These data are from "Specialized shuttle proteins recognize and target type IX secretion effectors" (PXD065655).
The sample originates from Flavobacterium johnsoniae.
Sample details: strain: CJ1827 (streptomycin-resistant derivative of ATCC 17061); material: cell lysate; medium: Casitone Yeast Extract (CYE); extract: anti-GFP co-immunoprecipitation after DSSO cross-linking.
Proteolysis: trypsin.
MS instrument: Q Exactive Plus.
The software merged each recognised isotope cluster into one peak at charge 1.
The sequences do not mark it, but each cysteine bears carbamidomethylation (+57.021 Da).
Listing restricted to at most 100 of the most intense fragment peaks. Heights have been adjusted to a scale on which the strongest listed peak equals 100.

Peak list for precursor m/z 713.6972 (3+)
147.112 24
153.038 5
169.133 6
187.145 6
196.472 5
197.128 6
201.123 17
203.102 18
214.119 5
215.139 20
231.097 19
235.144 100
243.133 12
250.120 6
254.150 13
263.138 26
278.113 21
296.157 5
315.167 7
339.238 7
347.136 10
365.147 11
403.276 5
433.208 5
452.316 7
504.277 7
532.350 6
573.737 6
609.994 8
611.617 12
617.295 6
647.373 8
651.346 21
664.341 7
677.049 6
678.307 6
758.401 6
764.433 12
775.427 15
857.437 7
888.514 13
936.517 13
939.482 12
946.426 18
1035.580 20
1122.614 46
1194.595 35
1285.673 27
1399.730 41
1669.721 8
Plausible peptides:
1. YVYNSINYSFIQDASVKK	high
Mods: none
Molecular formula: C99H147N23O30
Precursor mass error: +0.6 ppm
Share of listed intensity explained: 56%
Bond coverage: 11 of 17
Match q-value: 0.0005
Source protein: adenosine deaminase (SAMN05444388_10483, A0A1M5M8I1)
Residues: 434-451
Measured neutral mass: 2138.070 Da
Order not shown by the fragments: Y1-V2, N4-I6, A14-K17
Peaks accounted for: a2 (235.144), y10 (1122.614), y12 (1399.730), y11 (1285.673), b2 (263.138), y1 (147.112), internal YN (278.113), y9 (1035.580), internal SI (201.123), y7 (775.427), y8 (888.514), internal YNS (365.147), internal YNS-18 (347.136), y6 (647.373), y15^2 (857.437), internal NSI (315.167), y7-17 (758.401), y5 (532.350), internal YN-28 (250.120)